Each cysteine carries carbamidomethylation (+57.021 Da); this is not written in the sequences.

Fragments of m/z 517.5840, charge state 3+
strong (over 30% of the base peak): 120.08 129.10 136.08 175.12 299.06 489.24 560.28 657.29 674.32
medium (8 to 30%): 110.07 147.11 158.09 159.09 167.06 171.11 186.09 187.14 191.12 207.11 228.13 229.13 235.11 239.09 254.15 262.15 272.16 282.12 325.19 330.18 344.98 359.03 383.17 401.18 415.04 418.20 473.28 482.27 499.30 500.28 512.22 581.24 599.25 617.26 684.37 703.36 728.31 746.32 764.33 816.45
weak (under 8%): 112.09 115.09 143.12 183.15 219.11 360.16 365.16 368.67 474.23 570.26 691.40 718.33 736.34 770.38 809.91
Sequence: GSHTFSFINAANER, 0.99
Modified residues: none | Elemental formula: C67H99N21O22 | Bond coverage: 9 of 13 | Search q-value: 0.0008 | Cleavage: one end was not made by the enzyme | Residues the ladder does not order: G1-H3, F5-S6, N12-E13
Ions assigned:
674.32: y6
175.12: y1
120.08: immonium F
489.24: y4
560.28: y5
657.29: y6-NH3
110.07: immonium H
418.20: y3
746.32: b7-H2O
599.25: b6-H2O
764.33: b7
158.09: y1-NH3
207.11: FS-CO internal
617.26: b6
383.17: b4
401.18: y3-NH3
512.22: b5-H2O
282.12: b3
186.09: NA internal
235.11: FS internal
228.13: IN internal
736.34: a7
770.38: y7-NH3
112.09: immonium R-NH3
365.16: b4-H2O

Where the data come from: Proteolytic enzyme: trypsin. The spectra come from Q Exactive, and fragmentation was by HCD.